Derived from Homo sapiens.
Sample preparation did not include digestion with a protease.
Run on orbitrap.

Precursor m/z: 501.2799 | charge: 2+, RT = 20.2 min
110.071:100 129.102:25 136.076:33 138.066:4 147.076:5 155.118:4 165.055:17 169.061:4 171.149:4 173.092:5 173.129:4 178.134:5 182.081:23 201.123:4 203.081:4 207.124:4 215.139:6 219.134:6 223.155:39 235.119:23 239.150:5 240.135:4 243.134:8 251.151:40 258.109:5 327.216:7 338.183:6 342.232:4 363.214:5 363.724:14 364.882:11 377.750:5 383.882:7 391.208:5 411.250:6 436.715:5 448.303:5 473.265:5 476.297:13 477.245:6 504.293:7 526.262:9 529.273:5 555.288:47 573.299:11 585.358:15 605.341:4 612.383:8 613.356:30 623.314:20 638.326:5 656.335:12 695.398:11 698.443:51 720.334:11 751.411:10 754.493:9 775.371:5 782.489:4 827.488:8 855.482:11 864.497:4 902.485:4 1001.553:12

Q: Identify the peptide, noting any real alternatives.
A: HLKPHLEGA (prob. 0.99)

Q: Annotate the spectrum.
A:
110.071: imm. H
251.151: b2
223.155: a2
613.356: b5
623.314: y6
585.358: a5
363.724: b6++
476.297: b4
1001.553: precursor
855.482: b7
751.411: y7
526.262: y5
827.488: a7
477.245: PHLE internal
258.109: y3-H2O
147.076: y2
363.214: KPH internal
448.303: a4
864.497: y8